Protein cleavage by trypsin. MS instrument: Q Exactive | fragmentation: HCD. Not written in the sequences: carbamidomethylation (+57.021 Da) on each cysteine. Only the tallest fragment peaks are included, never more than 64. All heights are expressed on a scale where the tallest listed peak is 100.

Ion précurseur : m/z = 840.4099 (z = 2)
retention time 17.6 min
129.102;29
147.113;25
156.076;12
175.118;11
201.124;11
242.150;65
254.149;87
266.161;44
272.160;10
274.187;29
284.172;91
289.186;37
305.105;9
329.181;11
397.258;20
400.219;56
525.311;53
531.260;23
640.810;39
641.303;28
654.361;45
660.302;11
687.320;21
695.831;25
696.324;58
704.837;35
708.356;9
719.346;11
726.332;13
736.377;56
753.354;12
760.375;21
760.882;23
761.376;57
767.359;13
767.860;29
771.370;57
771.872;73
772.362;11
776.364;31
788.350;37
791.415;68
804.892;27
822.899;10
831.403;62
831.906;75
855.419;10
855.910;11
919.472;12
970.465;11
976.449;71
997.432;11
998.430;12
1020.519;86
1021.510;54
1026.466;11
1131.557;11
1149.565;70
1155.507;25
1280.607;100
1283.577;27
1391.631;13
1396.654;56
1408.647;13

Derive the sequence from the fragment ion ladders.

Converting the precursor at m/z 840.4099 (2+) to neutral mass gives 1678.805 Da.

y-ion series, C-terminus onward, starting at 19.018 (water plus a proton):
y1 147.113: +128.095 = K
y2 284.172: +137.059 = H
y3 397.258: +113.086 = L/I
y(n) 525.311: +128.053 = perhaps Q, or A + G (order unknown)
y(n) 654.361: +129.050 = E
y(n) 791.415: +137.054 = H
y(n) 919.472: +128.057 = Q
y(n) 1020.519: +101.047 = T
y(n) 1149.565: +129.046 = E
y(n) 1280.607: +131.042 = M
Delta mass, final y ion to intact peptide (MH+): 399.21 = an open gap

The b ladder begins at 1.007 (a proton) and is read from the N-terminus:
b(n) 272.160: +271.153 = an open gap
b(n) 400.219: +128.059 = Q
b(n) 531.260: +131.041 = M
b(n) 660.302: +129.042 = E
b(n) 1026.466: +366.164 = an open gap
b(n) 1155.507: +129.041 = E
b(n) 1283.577: +128.070 = perhaps Q, or A + G (order unknown)
b(n) 1396.654: +113.077 = L/I
Remainder from the last b ion to MH+ minus water: 265.15 = perhaps H + K (order unknown)

The steps fix <gap 271.153>QMETQHE<gap 128.070>LHK, where a mass stands for residues that they leave open. Any L could be I.

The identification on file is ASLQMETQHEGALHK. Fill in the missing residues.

ASL weighs 271.153, for the gap of 271.153.
GA weighs 128.059, for the gap of 128.070.
Whole peptide: calculated 1678.810 Da, measured 1678.805.

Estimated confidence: 0.99
Labelled peaks: {"y11": 1280.61, "y2": 284.17, "b3-H2O": 254.15, "y9": 1020.52, "precursor-NH3^2": 831.91, "y10": 1149.57, "y7": 791.42, "internal-LQ": 242.15, "precursor-H2O^2": 831.40, "y12-NH3^2": 696.32, "y13^2": 761.38, "b4": 400.22, "b13": 1396.65, "y5": 525.31, "y6": 654.36, "y2-H2O": 266.16, "y11^2": 640.81, "y12^2": 704.84, "y1-H2O": 129.10, "y14^2": 804.89, "b12": 1283.58, "y1": 147.11, "y12-H2O^2": 695.83, "b10": 1155.51, "b5": 531.26, "y3": 397.26, "y12-NH3": 1391.63, "b14^2": 767.36, "y8": 919.47, "internal-SL": 201.12, "internal-SLQ": 329.18, "y10-H2O": 1131.56, "b9": 1026.47, "b6": 660.30, "b3": 272.16}